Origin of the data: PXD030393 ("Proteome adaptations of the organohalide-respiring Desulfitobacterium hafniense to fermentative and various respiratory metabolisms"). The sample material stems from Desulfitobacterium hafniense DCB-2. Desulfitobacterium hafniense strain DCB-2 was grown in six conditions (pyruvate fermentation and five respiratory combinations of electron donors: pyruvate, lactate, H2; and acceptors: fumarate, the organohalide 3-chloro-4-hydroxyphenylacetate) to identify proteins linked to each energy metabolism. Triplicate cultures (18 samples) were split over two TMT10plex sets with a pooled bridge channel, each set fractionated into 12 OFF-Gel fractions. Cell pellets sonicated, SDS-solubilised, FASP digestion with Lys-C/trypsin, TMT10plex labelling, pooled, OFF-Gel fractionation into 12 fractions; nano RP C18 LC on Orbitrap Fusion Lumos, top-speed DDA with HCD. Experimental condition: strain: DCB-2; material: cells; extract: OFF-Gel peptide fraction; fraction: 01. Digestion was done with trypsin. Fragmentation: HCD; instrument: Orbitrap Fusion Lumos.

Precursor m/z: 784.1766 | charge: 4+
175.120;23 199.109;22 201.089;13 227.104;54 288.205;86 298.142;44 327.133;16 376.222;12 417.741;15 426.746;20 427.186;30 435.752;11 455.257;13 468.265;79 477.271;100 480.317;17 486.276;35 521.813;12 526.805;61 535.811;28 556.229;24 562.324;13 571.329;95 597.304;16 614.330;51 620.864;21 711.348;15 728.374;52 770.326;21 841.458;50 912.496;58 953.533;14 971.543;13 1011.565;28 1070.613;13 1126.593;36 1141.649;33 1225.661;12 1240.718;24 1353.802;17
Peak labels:
b7-H2O++	477.271
b9++	571.329
y2+	288.205
b8-H2O++	526.805
y8+	912.496
PE internal	227.104
y6+	728.374
y5+	614.330
y7+	841.458
PEA internal	298.142
y10+	1126.593
b7++	486.276
b9+	1141.649
PEAE internal	427.186
y9+	1011.565
b8++	535.811
PEAEE internal	556.229
b10+	1240.718
y1+	175.120
PE-CO internal	199.109
b10++	620.864
b6-H2O++	426.746
b11+	1353.802
b2+	480.317
PND internal	327.133
y5-NH3+	597.304
y6-NH3+	711.348
b7-H2O+	953.533
b7+	971.543
b8+	1070.613
EA internal	201.089
b9-H2O++	562.324
b5-H2O++	376.222
y11+	1225.661
b6++	435.752
Top candidate: (tmt)-IHTSTTTVAVLPEAEEVDVAINPNDLR [0.99]
Modified residues: a TMT 6/10/11-plex tag on the N-terminus
Chemical formula: C133[13C]4H226N35[15N]O47
Precursor mass error: +8.5 ppm
Intensity explained: 89%
Bonds covered: 16 of 26
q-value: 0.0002
Organism: Desulfitobacterium hafniense
Precursor neutral mass: 3132.677 Da
Order not fixed by the main ion series: I1-H2, T3-T6, P12-E16, P23-D25